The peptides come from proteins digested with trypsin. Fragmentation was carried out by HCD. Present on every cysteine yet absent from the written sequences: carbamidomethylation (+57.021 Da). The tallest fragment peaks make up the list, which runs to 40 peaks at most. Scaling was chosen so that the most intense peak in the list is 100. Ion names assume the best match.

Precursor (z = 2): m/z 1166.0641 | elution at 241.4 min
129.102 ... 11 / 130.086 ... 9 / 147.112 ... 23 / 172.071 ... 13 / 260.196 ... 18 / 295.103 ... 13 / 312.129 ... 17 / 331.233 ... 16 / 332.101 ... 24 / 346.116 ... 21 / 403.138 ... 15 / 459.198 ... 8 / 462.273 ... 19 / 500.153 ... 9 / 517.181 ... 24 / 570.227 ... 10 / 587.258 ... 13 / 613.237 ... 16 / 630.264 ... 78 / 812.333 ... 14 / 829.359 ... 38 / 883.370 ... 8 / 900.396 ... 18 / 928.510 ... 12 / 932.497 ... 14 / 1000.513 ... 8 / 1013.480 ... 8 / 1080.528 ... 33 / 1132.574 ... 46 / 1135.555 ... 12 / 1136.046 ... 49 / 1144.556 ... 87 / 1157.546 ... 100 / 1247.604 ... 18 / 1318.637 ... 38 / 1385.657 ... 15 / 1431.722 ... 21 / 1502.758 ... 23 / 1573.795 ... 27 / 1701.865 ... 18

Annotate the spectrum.
y(1) +K at 147.112 | y(2) +L at 260.196 | y(3) +A at 331.233 | y(4) +M at 462.273 | y(8) at 932.497 | y(10) +AE at 1132.574 | y(11) +D at 1247.604 | y(12) +A at 1318.637 | y(13) +I at 1431.722 | y(14) +A at 1502.758 | y(15) +A at 1573.795 | y(16) +Q at 1701.865 | y(19)^2+ +ANL at 1000.513 | y(20)^2+ +C at 1080.528 | b(1) +[+43.0058]-Q at 172.071 | b(2) +C at 332.101 | b(3) +A at 403.138 | b(4) +N at 517.181 | b(5) +L at 630.264 | b(7) +QA at 829.359 | b(8) +A at 900.396 | b(9) +I at 1013.480 | y(1)-18 at 129.102 | y(1)-17 at 130.086 | b(4)-17 at 500.153 | b(5)-17 at 613.237 | b(7)-17 at 812.333 | b(8)-17 at 883.370 | precursor-17^2+ at 1157.546 | internal-CAN at 346.116 | internal-CANL at 459.198

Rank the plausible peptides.
[+43.0058]-QCANLQAAIADAEQRGEMALK
ID confidence: 99%

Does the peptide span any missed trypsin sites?
1: after R15.

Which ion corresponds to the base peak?
The ion observed at m/z 1157.546 is precursor-17^2+. It represents the whole peptide after loss of ammonia.